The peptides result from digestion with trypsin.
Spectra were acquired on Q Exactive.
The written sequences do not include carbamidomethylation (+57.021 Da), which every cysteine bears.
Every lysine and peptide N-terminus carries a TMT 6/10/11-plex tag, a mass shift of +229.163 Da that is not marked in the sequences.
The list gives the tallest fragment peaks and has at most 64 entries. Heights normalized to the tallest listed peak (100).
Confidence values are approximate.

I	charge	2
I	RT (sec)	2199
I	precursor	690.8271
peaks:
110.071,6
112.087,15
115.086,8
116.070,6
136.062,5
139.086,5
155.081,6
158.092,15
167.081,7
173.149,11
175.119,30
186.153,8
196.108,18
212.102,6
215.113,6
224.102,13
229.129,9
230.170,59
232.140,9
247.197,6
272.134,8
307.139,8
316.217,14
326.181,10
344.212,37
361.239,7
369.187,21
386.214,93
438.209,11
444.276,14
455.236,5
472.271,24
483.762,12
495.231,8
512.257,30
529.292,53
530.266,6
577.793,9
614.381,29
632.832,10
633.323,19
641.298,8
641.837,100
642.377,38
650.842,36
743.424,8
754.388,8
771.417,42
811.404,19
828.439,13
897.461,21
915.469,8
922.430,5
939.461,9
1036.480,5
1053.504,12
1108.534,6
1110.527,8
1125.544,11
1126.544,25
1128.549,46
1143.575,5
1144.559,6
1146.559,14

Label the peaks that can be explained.
175.119: y1 +R
232.140: y2 +G
386.214: y4 +PG
344.212: b1 +N
472.271: b2 +Q
529.292: b3 +G
642.377: b4 +I
771.417: b5 +E
828.439: b6 +G
158.092: y1-NH3
215.113: y2-NH3
272.134: y3-NH3
369.187: y4-NH3
455.236: y5-H3PO4
641.298: y7-H3PO4
939.461: y10-H3PO4
754.388: b5-NH3
897.461: b7-H3PO4
316.217: a1
444.276: a2
614.381: a4
743.424: a5
641.837: precursor-H3PO4²⁺
155.081: int PG
212.102: int PGG
112.087: imm. R-NH3
230.170: intact tag

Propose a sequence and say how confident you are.
NQGIEGS[Phospho]PGGR - secure

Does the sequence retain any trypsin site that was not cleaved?
Missed sites: 0.

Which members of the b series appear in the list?
b1, b2, b3, b4, b5 and b6.